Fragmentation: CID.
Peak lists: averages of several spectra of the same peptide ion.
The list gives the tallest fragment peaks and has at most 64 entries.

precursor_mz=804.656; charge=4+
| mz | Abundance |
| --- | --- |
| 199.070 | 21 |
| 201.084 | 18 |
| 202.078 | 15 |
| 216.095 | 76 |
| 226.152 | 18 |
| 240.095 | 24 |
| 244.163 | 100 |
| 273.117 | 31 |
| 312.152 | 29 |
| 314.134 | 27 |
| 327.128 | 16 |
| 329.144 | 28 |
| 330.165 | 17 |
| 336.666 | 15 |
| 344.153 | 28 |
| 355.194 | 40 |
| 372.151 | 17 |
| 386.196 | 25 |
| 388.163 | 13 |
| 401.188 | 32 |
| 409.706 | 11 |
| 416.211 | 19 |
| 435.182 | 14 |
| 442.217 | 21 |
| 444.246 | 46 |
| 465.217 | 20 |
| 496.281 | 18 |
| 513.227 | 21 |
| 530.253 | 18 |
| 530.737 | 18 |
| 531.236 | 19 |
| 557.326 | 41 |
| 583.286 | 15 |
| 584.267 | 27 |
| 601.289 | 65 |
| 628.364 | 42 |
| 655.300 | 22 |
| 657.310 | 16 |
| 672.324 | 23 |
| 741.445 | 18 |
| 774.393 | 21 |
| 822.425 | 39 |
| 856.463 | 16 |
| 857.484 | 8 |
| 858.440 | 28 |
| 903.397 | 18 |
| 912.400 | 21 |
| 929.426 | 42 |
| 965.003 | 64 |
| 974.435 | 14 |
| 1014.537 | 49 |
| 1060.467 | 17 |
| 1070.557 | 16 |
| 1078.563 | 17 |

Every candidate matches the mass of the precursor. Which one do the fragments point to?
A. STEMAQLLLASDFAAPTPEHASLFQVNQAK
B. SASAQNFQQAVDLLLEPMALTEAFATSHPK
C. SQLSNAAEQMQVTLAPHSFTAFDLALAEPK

Candidate C: SQLSNAAEQMQVTLAPHSFTAFDLALAEPK.

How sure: secure, 99%
Fragment matches: 244.163 -> y2, 444.246 -> y4, 557.326 -> y5, 628.364 -> y6, 741.445 -> y7, 856.463 -> y8, 822.425 -> y15^2, 965.003 -> y18^2, 1014.537 -> y19^2, 1078.563 -> y20^2, 216.095 -> b2, 416.211 -> b4, 530.253 -> b5, 601.289 -> b6, 672.324 -> b7, 929.426 -> b9, 1060.467 -> b10, 226.152 -> y2-H2O, 355.194 -> y3-H2O, 199.070 -> b2-NH3, 312.152 -> b3-NH3, 513.227 -> b5-NH3, 583.286 -> b6-H2O, 584.267 -> b6-NH3, 655.300 -> b7-NH3, 912.400 -> b9-NH3, 201.084 -> AE internal, 202.078 -> SN internal, 273.117 -> SNA internal, 329.144 -> AEQ internal, 344.153 -> SNAA internal, 386.196 -> LSNA internal, 388.163 -> QMQ internal, 435.182 -> TAFD internal